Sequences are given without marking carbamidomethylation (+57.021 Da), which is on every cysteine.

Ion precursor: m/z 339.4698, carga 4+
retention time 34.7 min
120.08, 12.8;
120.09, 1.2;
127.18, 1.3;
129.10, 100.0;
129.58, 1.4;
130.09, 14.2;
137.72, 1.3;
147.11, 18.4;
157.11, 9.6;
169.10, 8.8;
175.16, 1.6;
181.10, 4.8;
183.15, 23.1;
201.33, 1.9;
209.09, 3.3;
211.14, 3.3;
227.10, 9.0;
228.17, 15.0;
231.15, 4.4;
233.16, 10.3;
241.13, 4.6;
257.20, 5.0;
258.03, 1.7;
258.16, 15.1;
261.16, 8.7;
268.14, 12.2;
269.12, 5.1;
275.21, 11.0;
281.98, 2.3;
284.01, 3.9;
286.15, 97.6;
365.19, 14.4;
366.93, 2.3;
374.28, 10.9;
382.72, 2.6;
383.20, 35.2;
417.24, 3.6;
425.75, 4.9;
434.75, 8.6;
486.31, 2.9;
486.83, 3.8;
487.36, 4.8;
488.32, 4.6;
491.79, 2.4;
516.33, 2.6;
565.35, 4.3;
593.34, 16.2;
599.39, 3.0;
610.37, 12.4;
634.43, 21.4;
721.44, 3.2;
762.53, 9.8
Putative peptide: REPPLKFIVKK, probability 0.99
PTMs: none | Monoisotopic mass: 1353.8496 Da | Precursor error: +0.3 ppm | Protein match: DNA repair protein complementing XP-A cells (XPA, P23025) | Species: Homo sapiens | Neutral mass: 1353.850 Da
Explained peaks:
imm(F)	120.08
y1-H2O	129.10
y1-NH3	130.09
y1	147.11
int. PL-CO	183.15
int. EP-H2O	209.09
int. PL	211.14
int. EP	227.10
int. VK	228.17
int. FI-CO	233.16
y2-H2O	257.20
a2	258.16
int. FI	261.16
b2-H2O	268.14
b2-NH3	269.12
y2	275.21
b2	286.15
b3-H2O	365.19
y3	374.28
b3	383.20
b7-H2O 2+	425.75
b7 2+	434.75
int. PLKF	486.31
y8 2+	486.83
y4	487.36
a5	565.35
b5	593.34
int. PLKFI	599.39
y5	634.43
b6	721.44
y6	762.53

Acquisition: Sample: Homo sapiens. The protease here was trypsin. Peptides were fragmented with HCD.